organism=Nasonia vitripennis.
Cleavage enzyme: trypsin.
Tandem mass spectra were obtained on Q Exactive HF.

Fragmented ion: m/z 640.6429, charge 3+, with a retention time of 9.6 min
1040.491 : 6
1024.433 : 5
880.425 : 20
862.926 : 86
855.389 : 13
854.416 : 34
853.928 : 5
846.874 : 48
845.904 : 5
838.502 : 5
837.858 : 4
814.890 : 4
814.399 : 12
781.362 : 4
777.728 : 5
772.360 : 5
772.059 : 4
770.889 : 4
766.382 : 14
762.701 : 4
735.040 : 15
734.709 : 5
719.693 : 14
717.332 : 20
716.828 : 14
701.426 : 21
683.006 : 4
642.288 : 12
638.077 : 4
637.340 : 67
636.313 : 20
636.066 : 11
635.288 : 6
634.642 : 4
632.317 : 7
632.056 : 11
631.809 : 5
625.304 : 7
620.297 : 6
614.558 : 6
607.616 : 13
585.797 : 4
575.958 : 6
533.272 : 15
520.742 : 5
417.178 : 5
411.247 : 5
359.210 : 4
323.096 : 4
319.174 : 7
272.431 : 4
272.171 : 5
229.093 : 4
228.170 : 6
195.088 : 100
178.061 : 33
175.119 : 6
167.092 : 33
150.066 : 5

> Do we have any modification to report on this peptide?
Modifications to report: none.

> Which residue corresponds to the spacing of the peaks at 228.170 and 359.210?
The spacing of 131.040 matches methionine (M), whose residue mass is 131.040.

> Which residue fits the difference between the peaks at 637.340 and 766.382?
A residue mass of 129.043, that of glutamate (E), matches the observed gap of 129.042.

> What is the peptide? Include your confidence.
VKMEHDDGKNEPEHVR [0.90]

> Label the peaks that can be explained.
637.34 -> y5; 846.87 -> y14(2+); 717.33 -> y12(2+) 13C; 880.43 -> y7; 533.27 -> y9(2+); 716.83 -> y12(2+); 766.38 -> y6; 607.62 -> y15(3+); 642.29 -> b11(2+); 319.17 -> y5(2+); 625.30 -> b5; 228.17 -> b2; 1040.49 -> b9; 175.12 -> y1; 411.25 -> y3; 520.74 -> b9(2+); 781.36 -> y13(2+); 837.86 -> y14-18(2+); 634.64 -> precursor-18(3+); 359.21 -> b3